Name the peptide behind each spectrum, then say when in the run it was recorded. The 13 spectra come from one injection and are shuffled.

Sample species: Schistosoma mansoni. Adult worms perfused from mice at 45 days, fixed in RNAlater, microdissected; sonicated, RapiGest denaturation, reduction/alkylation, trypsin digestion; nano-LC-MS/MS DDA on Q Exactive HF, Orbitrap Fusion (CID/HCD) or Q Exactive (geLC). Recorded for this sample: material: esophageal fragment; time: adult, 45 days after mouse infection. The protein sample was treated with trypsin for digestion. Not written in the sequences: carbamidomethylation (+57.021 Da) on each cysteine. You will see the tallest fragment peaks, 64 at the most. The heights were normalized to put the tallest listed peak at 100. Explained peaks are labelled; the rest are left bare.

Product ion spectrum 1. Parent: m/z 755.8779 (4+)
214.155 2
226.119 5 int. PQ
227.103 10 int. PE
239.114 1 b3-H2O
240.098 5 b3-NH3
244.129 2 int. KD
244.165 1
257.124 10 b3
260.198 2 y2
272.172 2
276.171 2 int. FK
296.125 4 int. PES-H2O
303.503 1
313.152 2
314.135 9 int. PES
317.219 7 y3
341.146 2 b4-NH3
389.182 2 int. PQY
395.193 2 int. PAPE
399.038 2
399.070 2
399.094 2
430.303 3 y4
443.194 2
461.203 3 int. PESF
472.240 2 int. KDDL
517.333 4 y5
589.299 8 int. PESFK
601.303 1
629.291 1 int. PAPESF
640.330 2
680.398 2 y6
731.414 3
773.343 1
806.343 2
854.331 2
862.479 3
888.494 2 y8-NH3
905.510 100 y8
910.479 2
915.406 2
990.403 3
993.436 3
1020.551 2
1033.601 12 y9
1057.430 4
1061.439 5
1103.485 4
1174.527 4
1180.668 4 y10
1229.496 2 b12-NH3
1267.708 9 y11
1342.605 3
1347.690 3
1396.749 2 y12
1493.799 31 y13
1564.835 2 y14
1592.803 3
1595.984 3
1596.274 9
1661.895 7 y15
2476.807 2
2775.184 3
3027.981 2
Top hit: NAATTEDNAKDDLPAPESFKPQYSLGLK
How sure: very high, 99%
Retention time: 50.8 min

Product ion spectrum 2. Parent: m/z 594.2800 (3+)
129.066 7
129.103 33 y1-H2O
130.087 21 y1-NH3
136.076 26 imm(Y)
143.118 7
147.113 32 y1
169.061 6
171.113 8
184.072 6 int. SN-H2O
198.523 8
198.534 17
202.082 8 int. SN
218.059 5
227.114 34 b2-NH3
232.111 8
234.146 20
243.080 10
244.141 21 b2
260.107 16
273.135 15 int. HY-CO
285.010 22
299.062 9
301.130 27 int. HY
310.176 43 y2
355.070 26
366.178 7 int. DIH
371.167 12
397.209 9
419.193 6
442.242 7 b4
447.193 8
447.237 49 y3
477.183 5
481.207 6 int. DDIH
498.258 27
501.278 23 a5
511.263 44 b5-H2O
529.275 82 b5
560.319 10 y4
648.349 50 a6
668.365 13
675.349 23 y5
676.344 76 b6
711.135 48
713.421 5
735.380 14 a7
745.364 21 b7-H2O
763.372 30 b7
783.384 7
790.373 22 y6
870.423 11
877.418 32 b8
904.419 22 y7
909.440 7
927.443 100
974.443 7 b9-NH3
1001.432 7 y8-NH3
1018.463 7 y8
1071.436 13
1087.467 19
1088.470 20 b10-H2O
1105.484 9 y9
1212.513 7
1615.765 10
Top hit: SRPTSFSNNDDIHYK
How sure: very high, 99%
Retention time: 26.8 min

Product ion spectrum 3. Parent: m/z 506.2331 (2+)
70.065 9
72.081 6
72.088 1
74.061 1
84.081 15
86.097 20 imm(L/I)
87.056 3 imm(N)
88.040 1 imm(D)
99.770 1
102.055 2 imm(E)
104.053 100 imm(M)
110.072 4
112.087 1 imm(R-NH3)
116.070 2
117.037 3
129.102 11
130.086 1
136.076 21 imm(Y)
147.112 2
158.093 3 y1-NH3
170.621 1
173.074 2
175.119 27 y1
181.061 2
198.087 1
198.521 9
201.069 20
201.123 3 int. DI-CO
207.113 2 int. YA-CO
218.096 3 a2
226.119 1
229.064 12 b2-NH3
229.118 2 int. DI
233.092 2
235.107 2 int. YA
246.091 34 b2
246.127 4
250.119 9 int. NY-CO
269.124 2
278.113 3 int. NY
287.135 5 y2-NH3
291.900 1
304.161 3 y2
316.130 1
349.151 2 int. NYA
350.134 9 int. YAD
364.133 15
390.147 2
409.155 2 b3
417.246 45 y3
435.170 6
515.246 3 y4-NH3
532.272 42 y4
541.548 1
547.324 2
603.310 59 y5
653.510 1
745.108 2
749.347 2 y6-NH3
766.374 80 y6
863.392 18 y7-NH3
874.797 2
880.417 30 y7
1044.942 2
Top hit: MNYADIER
How sure: very high, 99%
Retention time: 35.1 min

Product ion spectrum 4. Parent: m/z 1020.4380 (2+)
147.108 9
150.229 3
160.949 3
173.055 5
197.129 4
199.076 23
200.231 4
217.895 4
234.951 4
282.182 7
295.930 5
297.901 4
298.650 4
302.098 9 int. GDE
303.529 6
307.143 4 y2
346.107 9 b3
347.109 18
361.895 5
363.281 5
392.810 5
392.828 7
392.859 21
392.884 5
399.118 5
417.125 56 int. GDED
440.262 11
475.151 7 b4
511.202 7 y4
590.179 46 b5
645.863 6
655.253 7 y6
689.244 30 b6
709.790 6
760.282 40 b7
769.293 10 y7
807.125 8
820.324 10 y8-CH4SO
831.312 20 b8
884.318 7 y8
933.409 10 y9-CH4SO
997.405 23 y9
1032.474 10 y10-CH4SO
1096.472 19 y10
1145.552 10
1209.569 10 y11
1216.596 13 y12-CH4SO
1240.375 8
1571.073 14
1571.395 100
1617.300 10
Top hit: [+42.0106]-MGDEDVAALVIDNGSGM[+15.9949]CK
How sure: very high, 99%
Retention time: 72.5 min

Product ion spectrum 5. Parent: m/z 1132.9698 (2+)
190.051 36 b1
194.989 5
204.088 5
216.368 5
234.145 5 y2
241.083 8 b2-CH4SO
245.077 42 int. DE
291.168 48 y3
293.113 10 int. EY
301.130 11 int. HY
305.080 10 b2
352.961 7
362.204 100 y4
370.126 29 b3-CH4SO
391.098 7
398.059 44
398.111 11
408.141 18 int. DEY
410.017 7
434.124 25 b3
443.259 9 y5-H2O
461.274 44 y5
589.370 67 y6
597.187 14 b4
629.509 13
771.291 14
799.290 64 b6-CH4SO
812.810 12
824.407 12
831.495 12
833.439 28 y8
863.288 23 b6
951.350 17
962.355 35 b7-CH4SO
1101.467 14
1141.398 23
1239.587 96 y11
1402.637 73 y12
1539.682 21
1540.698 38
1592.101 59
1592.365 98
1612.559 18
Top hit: [+42.0106]-M[+15.9949]DEYEHYNYEEDKVAGSK
How sure: very high, 99%
Retention time: 37.2 min

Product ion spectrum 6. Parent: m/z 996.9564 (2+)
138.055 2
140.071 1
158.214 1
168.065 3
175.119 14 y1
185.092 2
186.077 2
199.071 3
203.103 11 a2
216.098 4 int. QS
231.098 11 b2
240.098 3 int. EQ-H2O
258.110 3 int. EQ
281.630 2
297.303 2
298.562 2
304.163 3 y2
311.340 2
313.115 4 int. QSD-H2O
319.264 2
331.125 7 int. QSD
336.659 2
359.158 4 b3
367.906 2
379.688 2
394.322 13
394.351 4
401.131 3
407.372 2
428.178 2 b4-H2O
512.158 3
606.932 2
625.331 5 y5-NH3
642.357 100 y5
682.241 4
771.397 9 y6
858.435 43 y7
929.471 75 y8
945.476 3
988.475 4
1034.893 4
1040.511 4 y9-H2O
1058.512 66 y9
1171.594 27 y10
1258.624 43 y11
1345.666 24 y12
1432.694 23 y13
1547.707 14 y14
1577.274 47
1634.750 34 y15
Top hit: TEQSDSSSLEASEPQLER
How sure: very high, 99%
Retention time: 38.2 min

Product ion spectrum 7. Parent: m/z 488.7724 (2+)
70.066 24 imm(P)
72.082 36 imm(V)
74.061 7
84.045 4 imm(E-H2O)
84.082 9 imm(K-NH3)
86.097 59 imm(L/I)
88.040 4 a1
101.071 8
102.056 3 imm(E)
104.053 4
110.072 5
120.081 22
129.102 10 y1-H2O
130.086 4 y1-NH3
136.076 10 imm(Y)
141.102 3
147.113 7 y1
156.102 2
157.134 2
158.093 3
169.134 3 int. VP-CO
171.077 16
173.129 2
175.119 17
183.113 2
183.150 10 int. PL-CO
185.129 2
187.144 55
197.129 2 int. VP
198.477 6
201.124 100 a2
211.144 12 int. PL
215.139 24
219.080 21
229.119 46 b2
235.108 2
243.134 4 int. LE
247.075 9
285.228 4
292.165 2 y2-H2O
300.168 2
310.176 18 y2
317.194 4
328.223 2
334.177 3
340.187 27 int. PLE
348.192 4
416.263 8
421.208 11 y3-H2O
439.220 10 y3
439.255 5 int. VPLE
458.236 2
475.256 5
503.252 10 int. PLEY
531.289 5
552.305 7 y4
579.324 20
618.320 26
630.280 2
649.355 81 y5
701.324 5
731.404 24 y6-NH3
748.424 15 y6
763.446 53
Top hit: DIVPLEYK
How sure: very high, 99%
Looks chimeric with: TLLAYVAAR, 2+, precursor 489.29. Ions: y1 175.12, b2 215.14, y3 317.19, b3 328.22, y4 416.26, y5 579.32, y7 763.45
Retention time: 48.9 min

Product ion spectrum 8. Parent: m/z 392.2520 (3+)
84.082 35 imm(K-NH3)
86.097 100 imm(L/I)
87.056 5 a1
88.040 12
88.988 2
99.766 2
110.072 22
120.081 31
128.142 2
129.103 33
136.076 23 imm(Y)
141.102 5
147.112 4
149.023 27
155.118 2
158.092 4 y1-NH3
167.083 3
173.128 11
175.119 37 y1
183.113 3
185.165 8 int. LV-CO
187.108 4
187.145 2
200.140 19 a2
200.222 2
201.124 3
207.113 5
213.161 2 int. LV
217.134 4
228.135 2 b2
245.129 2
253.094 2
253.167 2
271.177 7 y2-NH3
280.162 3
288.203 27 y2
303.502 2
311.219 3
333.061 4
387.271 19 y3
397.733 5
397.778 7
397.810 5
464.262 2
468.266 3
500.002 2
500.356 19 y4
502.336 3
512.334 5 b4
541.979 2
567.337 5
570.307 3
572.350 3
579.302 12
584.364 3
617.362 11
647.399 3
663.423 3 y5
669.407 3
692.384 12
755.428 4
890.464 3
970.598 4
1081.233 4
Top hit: NIRKYLVLR
How sure: very high, 99%
Looks chimeric with: LRDHGLLAKPTHDTIIR, 5+, precursor 392.03. Ions: y4 502.34, b5 579.30, y5 617.36, b6 692.38
Retention time: 42.4 min

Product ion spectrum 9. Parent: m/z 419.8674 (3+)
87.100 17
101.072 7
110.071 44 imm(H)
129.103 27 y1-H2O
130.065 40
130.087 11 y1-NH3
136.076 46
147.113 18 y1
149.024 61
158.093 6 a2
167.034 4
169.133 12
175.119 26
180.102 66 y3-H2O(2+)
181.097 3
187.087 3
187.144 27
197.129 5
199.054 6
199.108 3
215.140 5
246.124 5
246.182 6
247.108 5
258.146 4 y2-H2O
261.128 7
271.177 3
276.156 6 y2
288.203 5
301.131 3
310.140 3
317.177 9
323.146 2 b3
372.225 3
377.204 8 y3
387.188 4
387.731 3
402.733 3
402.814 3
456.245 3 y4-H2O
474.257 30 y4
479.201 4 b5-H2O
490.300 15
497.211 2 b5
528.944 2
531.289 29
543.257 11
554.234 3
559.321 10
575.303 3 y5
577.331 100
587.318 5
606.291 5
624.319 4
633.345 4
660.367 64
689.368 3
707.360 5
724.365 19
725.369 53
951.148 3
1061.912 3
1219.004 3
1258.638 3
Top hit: ANHSSWTPTEK
How sure: very high, 99%
Retention time: 21.7 min

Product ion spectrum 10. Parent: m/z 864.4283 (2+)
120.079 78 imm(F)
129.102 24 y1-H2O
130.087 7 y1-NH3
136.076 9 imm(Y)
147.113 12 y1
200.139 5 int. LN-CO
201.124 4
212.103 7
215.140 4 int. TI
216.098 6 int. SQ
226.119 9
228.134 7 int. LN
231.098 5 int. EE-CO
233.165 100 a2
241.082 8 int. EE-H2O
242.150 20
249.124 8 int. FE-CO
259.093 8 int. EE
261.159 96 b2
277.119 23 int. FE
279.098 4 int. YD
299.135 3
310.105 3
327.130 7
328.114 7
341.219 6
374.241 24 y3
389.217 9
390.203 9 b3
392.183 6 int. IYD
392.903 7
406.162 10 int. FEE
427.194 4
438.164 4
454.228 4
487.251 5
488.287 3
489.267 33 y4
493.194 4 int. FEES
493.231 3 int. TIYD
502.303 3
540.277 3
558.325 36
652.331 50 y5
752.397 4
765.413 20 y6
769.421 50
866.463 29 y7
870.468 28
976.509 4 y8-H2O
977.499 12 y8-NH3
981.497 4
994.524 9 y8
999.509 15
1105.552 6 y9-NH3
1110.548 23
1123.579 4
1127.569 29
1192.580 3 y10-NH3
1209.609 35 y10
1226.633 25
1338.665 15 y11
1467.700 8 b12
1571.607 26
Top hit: LFEESQQTIYDLNK
How sure: very high, 99%
Retention time: 52.9 min

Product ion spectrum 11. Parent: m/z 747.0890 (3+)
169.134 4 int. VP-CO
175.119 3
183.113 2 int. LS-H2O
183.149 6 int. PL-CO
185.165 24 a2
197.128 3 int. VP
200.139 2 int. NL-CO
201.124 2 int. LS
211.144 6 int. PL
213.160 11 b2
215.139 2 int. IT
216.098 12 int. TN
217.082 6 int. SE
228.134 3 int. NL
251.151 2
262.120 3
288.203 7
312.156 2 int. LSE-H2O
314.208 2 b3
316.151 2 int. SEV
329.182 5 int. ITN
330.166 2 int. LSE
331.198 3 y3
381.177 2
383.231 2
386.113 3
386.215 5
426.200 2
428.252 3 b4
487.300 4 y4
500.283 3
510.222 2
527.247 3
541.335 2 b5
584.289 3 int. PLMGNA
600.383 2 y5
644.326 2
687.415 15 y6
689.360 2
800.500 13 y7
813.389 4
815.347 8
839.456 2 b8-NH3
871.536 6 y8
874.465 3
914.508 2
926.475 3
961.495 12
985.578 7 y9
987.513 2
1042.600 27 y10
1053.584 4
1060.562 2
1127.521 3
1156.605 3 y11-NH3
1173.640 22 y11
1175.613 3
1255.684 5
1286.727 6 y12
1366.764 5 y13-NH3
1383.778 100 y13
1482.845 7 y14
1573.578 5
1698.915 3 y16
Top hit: VITNLSEVPLMGNALSIRPSK
How sure: very high, 99%
Looks chimeric with: GLFNVSSSSLPDLR, 2+, precursor 746.39. Ions: y1 175.12, y2 288.20, y4 500.28, y8 874.47, y9 961.50, y10 1060.56
Retention time: 62.9 min

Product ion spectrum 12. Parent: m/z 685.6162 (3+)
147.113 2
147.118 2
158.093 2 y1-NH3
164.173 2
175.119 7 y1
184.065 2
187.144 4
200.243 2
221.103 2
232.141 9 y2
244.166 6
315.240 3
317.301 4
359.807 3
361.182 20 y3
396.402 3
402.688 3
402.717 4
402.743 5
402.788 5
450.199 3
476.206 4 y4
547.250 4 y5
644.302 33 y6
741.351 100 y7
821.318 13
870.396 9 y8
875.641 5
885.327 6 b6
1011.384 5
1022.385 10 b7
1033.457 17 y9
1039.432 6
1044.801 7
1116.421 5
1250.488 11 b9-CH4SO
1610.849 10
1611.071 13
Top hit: YRCEM[+15.9949]EHYEPPADEGR
How sure: very high, 99%
Retention time: 24.2 min

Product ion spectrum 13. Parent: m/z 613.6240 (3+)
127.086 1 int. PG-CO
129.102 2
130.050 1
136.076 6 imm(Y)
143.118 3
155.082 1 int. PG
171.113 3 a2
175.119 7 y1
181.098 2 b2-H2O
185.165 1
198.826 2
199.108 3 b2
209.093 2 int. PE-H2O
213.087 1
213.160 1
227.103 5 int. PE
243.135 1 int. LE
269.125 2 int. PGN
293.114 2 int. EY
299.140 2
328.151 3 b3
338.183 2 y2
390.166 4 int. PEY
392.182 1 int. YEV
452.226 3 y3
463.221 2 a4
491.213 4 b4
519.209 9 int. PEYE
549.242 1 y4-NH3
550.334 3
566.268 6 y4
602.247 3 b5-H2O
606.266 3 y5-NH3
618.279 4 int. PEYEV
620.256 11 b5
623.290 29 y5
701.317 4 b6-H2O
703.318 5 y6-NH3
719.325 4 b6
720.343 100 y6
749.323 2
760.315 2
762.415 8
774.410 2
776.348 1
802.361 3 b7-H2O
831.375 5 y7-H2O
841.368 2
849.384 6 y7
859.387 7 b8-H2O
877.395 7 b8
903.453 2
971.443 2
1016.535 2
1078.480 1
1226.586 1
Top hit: TPEYEVTGLEPGNNYR
How sure: very high, 99%
Retention time: 46.8 min